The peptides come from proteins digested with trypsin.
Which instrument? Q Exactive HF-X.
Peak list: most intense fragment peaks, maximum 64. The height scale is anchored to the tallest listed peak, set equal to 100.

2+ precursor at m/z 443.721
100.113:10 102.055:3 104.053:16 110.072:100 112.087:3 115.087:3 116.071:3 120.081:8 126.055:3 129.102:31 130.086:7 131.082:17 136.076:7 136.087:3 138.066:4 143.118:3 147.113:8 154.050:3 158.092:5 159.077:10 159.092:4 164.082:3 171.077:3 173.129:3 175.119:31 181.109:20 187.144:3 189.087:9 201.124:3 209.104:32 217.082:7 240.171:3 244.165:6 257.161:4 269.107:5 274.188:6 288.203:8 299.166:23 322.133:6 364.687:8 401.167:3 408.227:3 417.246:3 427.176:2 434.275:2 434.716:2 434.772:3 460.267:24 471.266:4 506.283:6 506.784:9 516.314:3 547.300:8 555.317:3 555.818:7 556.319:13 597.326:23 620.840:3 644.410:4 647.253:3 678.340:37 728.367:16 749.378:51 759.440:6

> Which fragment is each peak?
175.119 y1 +R
274.188 y2 +V
460.267 y3 +W
597.326 y4 +H
299.166 y4(2+)
728.367 y5 +M
364.687 y5(2+)
159.077 b2 +SA
427.176 b4 +MH
158.092 y1-17
257.161 y2-17
131.082 a2
434.716 precursor-18(2+)
269.107 internal-MH
104.053 Imm-M
110.072 Imm-H
112.087 Imm-R-17
159.092 Imm-W

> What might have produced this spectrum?
SAMHWVR (confident, 98%)

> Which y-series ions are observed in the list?
y1, y2, y3, y4 and y5.